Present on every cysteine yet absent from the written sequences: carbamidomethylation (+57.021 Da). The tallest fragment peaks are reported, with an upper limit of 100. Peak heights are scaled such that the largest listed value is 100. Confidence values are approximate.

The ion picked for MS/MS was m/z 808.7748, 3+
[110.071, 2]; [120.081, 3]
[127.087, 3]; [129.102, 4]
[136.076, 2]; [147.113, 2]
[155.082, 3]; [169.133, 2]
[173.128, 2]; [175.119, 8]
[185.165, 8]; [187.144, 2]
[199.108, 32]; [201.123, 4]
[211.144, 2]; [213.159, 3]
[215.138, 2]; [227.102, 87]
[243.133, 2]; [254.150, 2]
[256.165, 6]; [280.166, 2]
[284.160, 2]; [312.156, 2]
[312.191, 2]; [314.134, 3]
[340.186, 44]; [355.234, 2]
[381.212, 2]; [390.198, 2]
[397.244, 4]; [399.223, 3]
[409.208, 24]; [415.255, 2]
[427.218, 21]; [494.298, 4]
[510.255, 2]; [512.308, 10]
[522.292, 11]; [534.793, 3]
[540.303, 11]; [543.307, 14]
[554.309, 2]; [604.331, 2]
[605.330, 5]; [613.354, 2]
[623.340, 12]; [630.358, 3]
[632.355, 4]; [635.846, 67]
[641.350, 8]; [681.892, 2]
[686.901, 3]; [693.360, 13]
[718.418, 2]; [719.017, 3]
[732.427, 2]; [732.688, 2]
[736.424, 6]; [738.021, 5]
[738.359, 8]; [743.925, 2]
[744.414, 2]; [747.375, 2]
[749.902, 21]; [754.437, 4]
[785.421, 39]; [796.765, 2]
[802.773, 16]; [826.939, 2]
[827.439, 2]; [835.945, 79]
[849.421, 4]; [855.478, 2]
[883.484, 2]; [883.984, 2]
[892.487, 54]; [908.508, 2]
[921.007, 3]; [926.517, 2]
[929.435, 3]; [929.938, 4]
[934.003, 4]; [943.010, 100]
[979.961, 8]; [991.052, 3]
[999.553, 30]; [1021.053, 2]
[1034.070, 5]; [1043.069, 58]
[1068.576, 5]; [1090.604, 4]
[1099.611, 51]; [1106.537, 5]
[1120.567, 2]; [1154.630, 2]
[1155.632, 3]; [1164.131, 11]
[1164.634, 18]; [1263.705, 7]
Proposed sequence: PELSLTLTALDGGAPPRSGTTTIR - 0.99
Modified residues: none; Chemical formula: C104H178N30O36; Theoretical neutral mass: 2423.3020 Da; Error: +0.2 ppm; Share of listed intensity explained: 85%
What each peak is: 943.010: y(19) 2+, 227.102: b(2), 835.945: y(17) 2+, 635.846: y(13) 2+, 1043.069: y(21) 2+, 892.487: y(18) 2+, 1099.611: y(22) 2+, 340.186: b(3), 785.421: y(16) 2+, 199.108: a(2), 999.553: y(20) 2+, 409.208: b(4)-H2O, 749.902: y(15) 2+, 427.218: b(4), 1164.634: y(23) 2+ isotope, 802.773: parent-H2O 3+, 543.307: y(10) 2+, 693.360: y(14) 2+, 623.340: b(6)-H2O, 522.292: b(5)-H2O, 540.303: b(5), 1164.131: y(23) 2+, 512.308: a(5), 175.119: y(1), 641.350: b(6), 736.424: b(7)-H2O, 1034.070: y(21)-H2O 2+, 1068.576: y(10)-NH3, 934.003: y(19)-H2O 2+, 754.437: b(7), 201.123: internal LS, 1090.604: y(22)-H2O 2+, 534.793: y(10)-NH3 2+, 630.358: y(6)-H2O, 399.223: a(4), 613.354: a(6), 855.478: b(8), 908.508: b(9)-H2O, 215.138: internal LT, 415.255: internal LSLT, 312.191: a(3), 827.439: y(17)-H2O 2+ isotope, 883.984: y(18)-H2O 2+ isotope, 243.133: internal EL, 173.128: internal LS-CO, 826.939: y(17)-H2O 2+, 187.144: internal LT-CO, 926.517: b(9), 1154.630: b(11), 883.484: y(18)-H2O 2+

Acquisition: The sample: run type: standard. Fragmentation = HCD. Material: synthetic peptides.